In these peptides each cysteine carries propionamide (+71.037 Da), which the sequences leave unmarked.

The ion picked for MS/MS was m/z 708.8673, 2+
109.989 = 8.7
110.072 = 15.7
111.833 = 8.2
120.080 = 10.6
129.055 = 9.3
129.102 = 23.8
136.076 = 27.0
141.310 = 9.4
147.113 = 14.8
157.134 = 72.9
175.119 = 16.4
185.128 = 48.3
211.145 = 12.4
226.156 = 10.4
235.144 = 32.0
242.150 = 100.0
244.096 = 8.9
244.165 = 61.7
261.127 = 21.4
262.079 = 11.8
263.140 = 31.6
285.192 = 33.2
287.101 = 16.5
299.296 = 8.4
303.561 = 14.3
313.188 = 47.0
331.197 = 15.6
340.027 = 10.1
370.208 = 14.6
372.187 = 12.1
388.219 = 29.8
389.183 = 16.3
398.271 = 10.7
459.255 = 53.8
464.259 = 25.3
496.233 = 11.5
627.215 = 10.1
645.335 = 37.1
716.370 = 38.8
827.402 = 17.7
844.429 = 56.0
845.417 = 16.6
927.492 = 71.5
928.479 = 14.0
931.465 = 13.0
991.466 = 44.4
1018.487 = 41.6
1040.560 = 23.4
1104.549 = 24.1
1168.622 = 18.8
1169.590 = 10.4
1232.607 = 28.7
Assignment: ALGALM(ox)QAWAGSPK [near certain]
Mods: oxidation on M6 | Formula: C63H101N17O18S | Monoisotopic mass: 1415.7231 Da | Precursor mass error: -2.2 ppm | Bond coverage: 12 of 13 | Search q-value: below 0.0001 | Protein: D-3-phosphoglycerate dehydrogenase (PHGDH, Q5EAD2) | Position in protein: 338-351 | Observed mass: 1415.720 Da | Order taken from the database: A1-L2
Identified fragments:
b3: 242.150
a2: 157.134
y2: 244.165
y8: 844.429
y5: 459.255
b2: 185.128
b4: 313.188
y9: 991.466
y7: 716.370
y6: 645.335
a4: 285.192
y4: 388.219
y12: 1232.607
y10: 1104.549
y1-18: 129.102
LM(ox) internal: 261.127
y8-17: 827.402
LM(ox)Q internal: 389.183
y3: 331.197
y1: 147.113
y4-18: 370.208
y9(2+): 496.233
y2-18: 226.156

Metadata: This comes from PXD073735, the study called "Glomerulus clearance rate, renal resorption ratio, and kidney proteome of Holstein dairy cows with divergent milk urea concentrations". Sample species: Bos taurus. The proteins were cleaved with trypsin. Which instrument? Q Exactive HF.